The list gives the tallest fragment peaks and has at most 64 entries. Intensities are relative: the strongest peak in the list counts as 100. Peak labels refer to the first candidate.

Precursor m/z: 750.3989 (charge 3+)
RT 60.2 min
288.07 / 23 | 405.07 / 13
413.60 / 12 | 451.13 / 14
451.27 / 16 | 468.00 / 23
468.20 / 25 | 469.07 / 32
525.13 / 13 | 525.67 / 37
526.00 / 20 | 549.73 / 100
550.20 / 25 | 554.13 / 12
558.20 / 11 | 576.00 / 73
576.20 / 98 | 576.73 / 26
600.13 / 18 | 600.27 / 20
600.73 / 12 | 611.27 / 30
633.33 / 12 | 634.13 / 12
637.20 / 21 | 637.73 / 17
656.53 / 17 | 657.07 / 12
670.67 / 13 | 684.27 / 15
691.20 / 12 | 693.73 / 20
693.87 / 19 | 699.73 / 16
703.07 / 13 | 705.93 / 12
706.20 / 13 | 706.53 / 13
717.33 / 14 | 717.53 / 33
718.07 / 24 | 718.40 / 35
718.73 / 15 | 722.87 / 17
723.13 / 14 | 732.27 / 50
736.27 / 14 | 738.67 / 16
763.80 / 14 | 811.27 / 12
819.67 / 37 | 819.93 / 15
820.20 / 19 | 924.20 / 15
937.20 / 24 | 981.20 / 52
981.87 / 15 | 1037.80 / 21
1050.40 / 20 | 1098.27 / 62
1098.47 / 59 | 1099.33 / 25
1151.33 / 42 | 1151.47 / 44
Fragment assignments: 288.07 -> y2 +LR; 611.27 -> y5 +PLI; 1098.27 -> y9; 549.73 -> y9(2+); 600.27 -> y10(2+) +T; 657.07 -> y11(2+) +L; 468.20 -> b1 +(+304.21)-Y; 937.20 -> b5; 1050.40 -> b6 +L; 1151.47 -> b7 +T; 819.67 -> b11(2+); 981.20 -> b14(2+) +PLI; 1037.80 -> b15(2+) +L
Proposed peptide: (+304.21)-YPDEQLTPENM(+15.99)PLILR
Confidence: 90%
PTMs: a TMTpro tag on the N-terminus and oxidation on M11 | Chemical formula: C94[13C]7H162N22[15N]2O31S | Calculated mass: 2248.1734 Da | Precursor mass error: +0.6 ppm | Intensity explained: 29% | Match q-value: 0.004 | Protein match: Zinc finger protein 638 (ZNF638, Q14966) | Observed mass: 2248.175 Da | Residues whose order the peaks leave open: P2-Q5, P8-M11, P12-I14

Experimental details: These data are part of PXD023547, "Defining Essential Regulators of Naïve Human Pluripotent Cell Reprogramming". The specimen is from Homo sapiens. Sample conditions: material: pluripotent stem cell chromatin; extract: anti-PCGF3+5 chromatin immunoprecipitation (RIME). The protein sample was treated with trypsin for digestion. Mass spectrometer: Orbitrap Fusion Lumos. Fragmentation method: CID. Fragment tolerance: 0.5 m/z.